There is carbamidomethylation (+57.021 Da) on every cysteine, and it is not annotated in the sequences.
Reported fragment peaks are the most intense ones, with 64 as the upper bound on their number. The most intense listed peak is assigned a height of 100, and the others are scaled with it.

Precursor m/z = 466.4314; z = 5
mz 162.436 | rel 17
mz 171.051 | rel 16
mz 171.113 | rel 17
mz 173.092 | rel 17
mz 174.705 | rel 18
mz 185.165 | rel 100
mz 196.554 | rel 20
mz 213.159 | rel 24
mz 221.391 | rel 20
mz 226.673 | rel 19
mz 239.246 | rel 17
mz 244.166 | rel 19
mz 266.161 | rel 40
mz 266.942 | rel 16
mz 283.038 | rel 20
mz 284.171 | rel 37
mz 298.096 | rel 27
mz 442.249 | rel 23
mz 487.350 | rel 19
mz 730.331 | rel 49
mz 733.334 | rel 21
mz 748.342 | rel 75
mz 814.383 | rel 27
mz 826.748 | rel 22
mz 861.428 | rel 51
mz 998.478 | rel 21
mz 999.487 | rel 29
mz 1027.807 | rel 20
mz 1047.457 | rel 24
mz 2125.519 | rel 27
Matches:
  IVATGVCHTDLYHLFEGMHK	fairly confident, 90%
Modifications: only the fixed ones
Theoretical neutral mass: 2327.1191 Da
Explained intensity: 57%
Source protein: Alcohol dehydrogenase 1 (LOC115566466, A0A671WN04)
Residues: 41-60
Species: Sparus aurata
Marked peaks: y2 (284.171), y6 (748.342), y7 (861.428), y8 (998.478), y13^2+ (814.383), b2 (213.159), y2-18 (266.161), y6-18 (730.331), a2 (185.165), internal VA (171.113), internal AT (173.092), internal CH (298.096)

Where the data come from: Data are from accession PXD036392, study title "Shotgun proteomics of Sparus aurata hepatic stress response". organism=Sparus aurata. The sample: material: liver; trial: net handling; time: 45 days. Enzymatic digestion was performed using trypsin. Which instrument? Q Exactive.